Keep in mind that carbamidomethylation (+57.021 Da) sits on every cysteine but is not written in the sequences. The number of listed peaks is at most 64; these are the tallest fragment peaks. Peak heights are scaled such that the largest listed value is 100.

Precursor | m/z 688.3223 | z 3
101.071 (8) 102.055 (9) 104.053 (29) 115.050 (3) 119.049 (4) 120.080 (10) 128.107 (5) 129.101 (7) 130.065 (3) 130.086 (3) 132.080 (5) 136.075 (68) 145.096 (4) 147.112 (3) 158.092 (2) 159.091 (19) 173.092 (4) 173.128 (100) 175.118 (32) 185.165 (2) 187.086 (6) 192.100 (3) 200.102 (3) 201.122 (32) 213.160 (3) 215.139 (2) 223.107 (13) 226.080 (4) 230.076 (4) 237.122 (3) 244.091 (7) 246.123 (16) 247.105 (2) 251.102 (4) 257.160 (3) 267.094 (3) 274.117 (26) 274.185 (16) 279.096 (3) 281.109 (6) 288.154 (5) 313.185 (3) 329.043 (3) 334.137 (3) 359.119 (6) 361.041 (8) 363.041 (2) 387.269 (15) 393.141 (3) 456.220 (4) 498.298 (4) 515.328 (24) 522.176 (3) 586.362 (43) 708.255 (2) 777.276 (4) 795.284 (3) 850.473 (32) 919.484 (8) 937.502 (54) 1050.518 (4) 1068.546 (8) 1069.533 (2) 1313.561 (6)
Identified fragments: 175.118 y1 +R; 274.185 y2 +V; 387.269 y3 +L; 515.328 y4 +Q; 586.362 y5 +A; 850.473 y7 +YT; 937.502 y8 +S; 1068.546 y9 +M; 201.122 b2 +TV; 158.092 y1-NH3; 257.160 y2-NH3; 498.298 y4-NH3; 919.484 y8-H2O; 456.220 b4-H2O; 173.128 a2; 145.096 internal-TA-CO; 173.092 internal-TA; 185.165 internal-LV-CO; 200.102 internal-AQ; 213.160 internal-LV; 223.107 internal-SY-CO; 226.080 internal-NE-H2O; 230.076 internal-DN; 244.091 internal-NE; 246.123 internal-AW[Oxidation]-CO; 251.102 internal-SY; 274.117 internal-AW[Oxidation]; 279.096 internal-YD; 313.185 internal-AQL; 359.119 internal-DNE; 393.141 internal-YDN; 522.176 internal-YDNE; 101.071 immonium Q; 102.055 immonium E; 104.053 immonium M; 136.075 immonium Y; 159.091 immonium W
Top hit: TVAW[Oxidation]YDNEMSYTAQLVR - 65% or TVAWYDNEM[Oxidation]SYTAQLVR - 30%
Precursor neutral mass: 2061.945 Da

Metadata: The protease used was trypsin. The mass spectrometer used for acquisition was Q Exactive. Fragment peaks have been charge-reduced to 1+ wherever their charge could be determined.